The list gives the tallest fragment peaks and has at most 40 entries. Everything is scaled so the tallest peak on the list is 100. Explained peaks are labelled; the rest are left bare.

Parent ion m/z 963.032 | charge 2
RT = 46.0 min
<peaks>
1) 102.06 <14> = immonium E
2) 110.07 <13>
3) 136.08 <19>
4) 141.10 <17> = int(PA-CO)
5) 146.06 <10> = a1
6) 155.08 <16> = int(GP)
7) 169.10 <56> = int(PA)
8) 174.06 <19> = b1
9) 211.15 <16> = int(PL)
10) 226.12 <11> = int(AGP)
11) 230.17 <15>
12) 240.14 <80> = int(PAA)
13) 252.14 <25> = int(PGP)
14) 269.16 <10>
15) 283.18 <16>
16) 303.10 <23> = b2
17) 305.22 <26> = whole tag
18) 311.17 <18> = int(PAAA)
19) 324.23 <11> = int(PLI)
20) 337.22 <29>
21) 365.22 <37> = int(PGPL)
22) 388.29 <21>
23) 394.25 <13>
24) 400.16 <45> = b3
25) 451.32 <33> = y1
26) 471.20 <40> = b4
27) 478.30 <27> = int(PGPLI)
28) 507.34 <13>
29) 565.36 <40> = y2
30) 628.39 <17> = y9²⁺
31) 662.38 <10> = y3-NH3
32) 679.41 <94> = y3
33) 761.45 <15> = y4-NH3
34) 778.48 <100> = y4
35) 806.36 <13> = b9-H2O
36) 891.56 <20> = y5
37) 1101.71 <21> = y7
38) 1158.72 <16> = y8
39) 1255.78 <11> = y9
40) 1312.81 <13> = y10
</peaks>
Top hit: (+42.01)-MEPAAAGPGPLIVNNK(+304.21)
Chance of being right: 0.99
Other possibilities: n/a
Modifications: acetylation on the N-terminus and a TMTpro tag on K16; Chemical formula: C79[13C]7H142N20[15N]2O25S; Calculated mass: 1924.0413 Da; Explained intensity: 86%; Backbone bonds with an ion: 13 of 15

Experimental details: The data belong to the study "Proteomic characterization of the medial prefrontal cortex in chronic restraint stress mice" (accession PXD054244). The sample under study is from Mus musculus. Conditions of this sample: material: medial prefrontal cortex. enzyme=trypsin. Tandem mass spectra were obtained on Orbitrap Fusion Lumos.